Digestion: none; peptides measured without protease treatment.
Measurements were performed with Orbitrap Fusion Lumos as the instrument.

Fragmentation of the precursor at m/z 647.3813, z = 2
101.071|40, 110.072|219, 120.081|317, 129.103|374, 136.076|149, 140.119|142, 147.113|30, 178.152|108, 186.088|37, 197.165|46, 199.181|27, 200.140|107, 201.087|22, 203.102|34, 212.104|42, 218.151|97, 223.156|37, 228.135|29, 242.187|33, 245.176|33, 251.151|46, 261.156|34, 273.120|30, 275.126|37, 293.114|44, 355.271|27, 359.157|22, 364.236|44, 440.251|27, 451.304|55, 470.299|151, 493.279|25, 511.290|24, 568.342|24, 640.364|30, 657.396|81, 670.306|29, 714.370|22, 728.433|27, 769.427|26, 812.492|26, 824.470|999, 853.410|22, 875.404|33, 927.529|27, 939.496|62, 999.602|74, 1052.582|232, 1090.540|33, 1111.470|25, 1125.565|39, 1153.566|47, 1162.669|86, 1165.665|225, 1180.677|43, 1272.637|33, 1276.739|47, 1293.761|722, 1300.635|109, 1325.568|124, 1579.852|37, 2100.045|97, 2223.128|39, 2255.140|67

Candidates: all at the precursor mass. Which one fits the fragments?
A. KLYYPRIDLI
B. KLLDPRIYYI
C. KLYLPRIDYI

(B)
Matched b and y ions: 4 for A, 9 for B and 5 for C.

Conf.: 99%
Fragment ions: 136.076 Y immonium | 242.187 b(2)+ | 355.271 b(3)+ | 470.299 b(4)+ | 824.470 y(6)+ | 939.496 y(7)+ | 999.602 b(8)+ | 1052.582 y(8)+ | 1162.669 b(9)+ | 1165.665 y(9)+ | 1293.761 p+